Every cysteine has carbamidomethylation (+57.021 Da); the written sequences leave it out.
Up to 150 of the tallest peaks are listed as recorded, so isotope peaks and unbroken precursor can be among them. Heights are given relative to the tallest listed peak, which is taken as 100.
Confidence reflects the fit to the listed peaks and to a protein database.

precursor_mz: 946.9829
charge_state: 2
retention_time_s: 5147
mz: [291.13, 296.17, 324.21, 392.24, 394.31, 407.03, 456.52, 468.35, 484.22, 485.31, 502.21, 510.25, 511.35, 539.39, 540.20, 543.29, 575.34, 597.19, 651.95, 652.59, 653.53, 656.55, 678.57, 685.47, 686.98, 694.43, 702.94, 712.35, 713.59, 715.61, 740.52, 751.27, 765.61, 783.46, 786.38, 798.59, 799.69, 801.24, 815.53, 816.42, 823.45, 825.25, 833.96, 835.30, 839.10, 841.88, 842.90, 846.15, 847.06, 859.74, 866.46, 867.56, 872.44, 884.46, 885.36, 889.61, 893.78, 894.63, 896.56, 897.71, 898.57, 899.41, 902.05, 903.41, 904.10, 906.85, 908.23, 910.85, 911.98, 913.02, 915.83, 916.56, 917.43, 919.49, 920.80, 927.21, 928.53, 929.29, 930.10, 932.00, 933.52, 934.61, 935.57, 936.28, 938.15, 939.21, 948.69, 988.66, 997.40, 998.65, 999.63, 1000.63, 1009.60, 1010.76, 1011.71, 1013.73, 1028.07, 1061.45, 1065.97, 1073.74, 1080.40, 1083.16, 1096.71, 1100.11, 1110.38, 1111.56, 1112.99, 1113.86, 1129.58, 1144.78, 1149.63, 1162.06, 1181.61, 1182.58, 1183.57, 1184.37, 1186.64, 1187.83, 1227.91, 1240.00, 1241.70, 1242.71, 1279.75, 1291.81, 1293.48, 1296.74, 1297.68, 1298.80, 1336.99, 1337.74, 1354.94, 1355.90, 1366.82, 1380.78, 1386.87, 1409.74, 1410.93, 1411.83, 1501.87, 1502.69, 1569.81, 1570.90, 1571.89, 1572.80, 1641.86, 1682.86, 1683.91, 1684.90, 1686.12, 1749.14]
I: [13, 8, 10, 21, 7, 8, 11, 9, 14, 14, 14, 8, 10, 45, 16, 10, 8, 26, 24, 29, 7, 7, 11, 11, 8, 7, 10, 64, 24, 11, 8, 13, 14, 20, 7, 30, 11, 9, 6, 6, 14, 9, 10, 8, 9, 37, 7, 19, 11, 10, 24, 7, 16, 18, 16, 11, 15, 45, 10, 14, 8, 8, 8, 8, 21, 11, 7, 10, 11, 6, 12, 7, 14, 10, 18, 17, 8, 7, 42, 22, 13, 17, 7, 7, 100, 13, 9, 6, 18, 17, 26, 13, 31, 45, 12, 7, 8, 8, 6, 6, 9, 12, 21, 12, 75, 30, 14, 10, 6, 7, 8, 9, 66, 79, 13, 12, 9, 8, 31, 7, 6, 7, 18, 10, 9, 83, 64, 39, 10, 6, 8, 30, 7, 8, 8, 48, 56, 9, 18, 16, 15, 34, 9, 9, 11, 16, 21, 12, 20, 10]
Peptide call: PILCLDATDELLFTGSK
Match confidence: 0.99
Calculated mass: 1891.9601 Da | Precursor error: -4.7 ppm | Bond coverage: 13 of 16 | Protein match: Kinesin-like protein KIF21B (Kif21b, Q9QXL1) | Protein positions: 1312-1328 | Taxon: Mus musculus | Order taken from the database: P1-I2, G15-K17
Peak annotations: y3+ 291.13 | a3+ 296.17 | b3+ 324.21 | y4+ 392.24 | b4+ 484.22 | y5+ 539.39 | y5+ iso1 540.20 | y6+ 652.59 | y6+ iso1 653.53 | b6-H2O+ 694.43 | b6+ 712.35 | y7+ 765.61 | b7+ 783.46 | y15++ 841.88 | b8-H2O+ 866.46 | b8-H2O+ iso1 867.56 | b8+ 884.46 | y8+ 894.63 | parent-H2O++ 938.15 | b9+ 999.63 | b9+ iso1 1000.63 | y9+ 1009.60 | y10+ 1110.38 | y10+ iso1 1111.56 | y11+ 1181.61 | b11+ 1241.70 | y12+ 1296.74 | y12+ iso1 1297.68 | b12+ 1354.94 | y13+ 1409.74 | b13+ 1501.87 | b13+ iso1 1502.69 | y14+ 1569.81 | b15-H2O+ 1641.86 | y15+ 1682.86

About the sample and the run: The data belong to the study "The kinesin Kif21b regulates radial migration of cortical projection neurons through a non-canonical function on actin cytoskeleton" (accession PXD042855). organism=Mus musculus. Recorded for this sample: material: brain cortex; time: embryonic day 18. Protease used: trypsin. MS2 spectra: CID, acquired on Orbitrap Exploris 480. Fragment tolerance: 0.5 m/z.